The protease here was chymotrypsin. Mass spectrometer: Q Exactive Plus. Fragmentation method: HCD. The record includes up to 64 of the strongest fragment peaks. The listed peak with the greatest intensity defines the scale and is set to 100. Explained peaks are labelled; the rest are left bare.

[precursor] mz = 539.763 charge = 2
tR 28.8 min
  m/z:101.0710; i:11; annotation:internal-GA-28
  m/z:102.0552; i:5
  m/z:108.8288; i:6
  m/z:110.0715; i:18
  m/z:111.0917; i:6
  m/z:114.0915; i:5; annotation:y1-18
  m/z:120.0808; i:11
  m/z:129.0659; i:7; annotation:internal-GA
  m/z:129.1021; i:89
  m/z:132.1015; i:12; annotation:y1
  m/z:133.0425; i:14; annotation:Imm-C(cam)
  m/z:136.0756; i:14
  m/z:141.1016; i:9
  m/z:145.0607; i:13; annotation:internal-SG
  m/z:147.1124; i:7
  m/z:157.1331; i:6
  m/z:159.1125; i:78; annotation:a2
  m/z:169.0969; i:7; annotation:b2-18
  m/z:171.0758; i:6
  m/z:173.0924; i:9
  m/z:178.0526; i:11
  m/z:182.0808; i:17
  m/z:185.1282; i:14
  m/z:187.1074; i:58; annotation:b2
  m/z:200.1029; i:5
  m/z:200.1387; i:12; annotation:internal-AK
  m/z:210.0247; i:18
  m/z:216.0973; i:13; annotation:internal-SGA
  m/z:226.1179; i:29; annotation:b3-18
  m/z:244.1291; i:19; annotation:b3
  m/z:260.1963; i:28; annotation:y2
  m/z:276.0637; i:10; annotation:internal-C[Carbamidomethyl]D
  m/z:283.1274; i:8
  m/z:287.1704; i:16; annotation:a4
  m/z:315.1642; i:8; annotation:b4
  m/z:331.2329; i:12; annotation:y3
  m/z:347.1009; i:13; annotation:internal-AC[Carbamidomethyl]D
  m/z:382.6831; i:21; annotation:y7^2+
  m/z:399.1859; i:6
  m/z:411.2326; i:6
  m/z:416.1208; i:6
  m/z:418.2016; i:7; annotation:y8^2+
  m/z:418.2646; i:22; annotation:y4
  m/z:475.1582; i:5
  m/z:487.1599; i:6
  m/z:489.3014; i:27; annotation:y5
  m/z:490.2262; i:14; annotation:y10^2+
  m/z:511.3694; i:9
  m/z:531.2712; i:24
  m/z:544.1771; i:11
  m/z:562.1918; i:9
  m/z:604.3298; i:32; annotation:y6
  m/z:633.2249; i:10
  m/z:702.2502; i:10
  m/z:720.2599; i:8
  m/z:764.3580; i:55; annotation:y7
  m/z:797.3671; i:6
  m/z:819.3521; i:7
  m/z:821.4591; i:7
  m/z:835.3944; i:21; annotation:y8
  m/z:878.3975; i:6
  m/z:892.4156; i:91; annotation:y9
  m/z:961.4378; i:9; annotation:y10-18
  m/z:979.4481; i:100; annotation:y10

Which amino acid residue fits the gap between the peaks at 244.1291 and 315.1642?
Gap: 71.0351 | Match: alanine (A) | Residue mass: 71.0371

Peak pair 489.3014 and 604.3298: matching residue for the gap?
The gap amounts to 115.0284; the matching residue is aspartate (D) at residue mass 115.0269.

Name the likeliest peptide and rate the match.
{"VSGAC[Carbamidomethyl]DASAKL": "99%"}